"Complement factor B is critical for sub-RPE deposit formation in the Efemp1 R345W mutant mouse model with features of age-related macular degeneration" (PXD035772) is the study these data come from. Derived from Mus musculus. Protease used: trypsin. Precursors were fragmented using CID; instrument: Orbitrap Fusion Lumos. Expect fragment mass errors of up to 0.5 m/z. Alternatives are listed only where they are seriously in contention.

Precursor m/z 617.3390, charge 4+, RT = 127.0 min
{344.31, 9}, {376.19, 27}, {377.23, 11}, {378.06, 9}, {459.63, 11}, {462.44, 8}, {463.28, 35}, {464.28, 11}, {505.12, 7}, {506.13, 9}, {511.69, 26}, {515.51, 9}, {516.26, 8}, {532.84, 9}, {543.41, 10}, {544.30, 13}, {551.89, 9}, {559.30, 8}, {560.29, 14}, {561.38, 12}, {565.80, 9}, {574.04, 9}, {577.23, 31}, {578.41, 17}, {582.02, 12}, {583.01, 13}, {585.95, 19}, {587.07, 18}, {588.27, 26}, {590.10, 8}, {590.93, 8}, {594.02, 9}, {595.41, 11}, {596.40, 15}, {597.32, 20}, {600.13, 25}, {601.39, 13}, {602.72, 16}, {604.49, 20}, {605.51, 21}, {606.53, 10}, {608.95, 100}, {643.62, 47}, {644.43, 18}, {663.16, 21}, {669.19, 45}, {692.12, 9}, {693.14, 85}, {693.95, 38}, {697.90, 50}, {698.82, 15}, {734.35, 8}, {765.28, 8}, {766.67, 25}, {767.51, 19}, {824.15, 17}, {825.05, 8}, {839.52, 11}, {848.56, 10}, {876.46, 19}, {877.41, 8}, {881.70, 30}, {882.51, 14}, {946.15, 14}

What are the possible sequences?
* [TMT6plex]-K[TMT6plex]LEDDILVM[Oxidation]DDQNSK[TMT6plex] - 0.99

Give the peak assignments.
376.19 = y1, 463.28 = y2, 577.23 = y3, 643.62 = b7^2+, 693.14 = b8^2+, 766.67 = b9^2+, 824.15 = b10^2+, 881.70 = b11^2+, 559.30 = a1 or y3-H2O, 464.28 = y2 isotope

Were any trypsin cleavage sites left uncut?
Total missed: 1 (after K1).